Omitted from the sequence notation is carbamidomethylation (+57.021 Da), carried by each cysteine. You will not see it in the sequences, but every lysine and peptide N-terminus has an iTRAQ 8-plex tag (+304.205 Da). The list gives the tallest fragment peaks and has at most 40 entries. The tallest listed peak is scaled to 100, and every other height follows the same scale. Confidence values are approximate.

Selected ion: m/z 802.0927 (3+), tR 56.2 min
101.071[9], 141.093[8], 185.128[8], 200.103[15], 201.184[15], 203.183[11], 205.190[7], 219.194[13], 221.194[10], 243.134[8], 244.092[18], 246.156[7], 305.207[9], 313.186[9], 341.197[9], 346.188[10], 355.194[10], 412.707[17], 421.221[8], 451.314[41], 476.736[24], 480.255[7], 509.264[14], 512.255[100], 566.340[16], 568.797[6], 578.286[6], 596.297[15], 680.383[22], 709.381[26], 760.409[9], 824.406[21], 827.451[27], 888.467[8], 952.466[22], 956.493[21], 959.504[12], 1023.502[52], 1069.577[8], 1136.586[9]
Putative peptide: GM(ox)SIDQALAQLEFNDK
Estimated confidence: 0.99
Alternative assignments: none found
PTMs: oxidation on M2; Molecular formula: C90[13C]14H170N26[15N]2O34S; Error: -0.1 ppm; Intensity explained: 61%; Backbone bonds with an ion: 13 of 15; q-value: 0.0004; From protein: Large ribosomal subunit protein uL22m (Mrpl22, P0C2C0); Location: 90-105; Residues the ladder does not order: G1-M2, A9-Q10
Peak identities: 1023.502 is b7, 451.314 is y1, 827.451 is y4, 709.381 is b4, 680.383 is y3, 952.466 is b6, 824.406 is b5, 956.493 is y5, 244.092 is internal DQ, 566.340 is y2, 200.103 is internal QA, 596.297 is b3, 509.264 is b2, 959.504 is b7-CH4SO, 305.207 is cleaved tag, 760.409 is b5-CH4SO, 101.071 is imm. Q, 313.186 is internal QAL, 1136.586 is b8, 1069.577 is y6, 888.467 is b6-CH4SO, 185.128 is internal AL, 243.134 is internal LE, 578.286 is b3-H2O

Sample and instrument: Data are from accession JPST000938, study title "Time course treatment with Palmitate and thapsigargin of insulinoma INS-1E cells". The specimen is from Rattus rattus. Recorded for this sample: material: INS-1E insulinoma cells; strain: INS-1E. The digesting enzyme was trypsin. Note that the data were acquired on LTQ Orbitrap Velos with HCD fragmentation.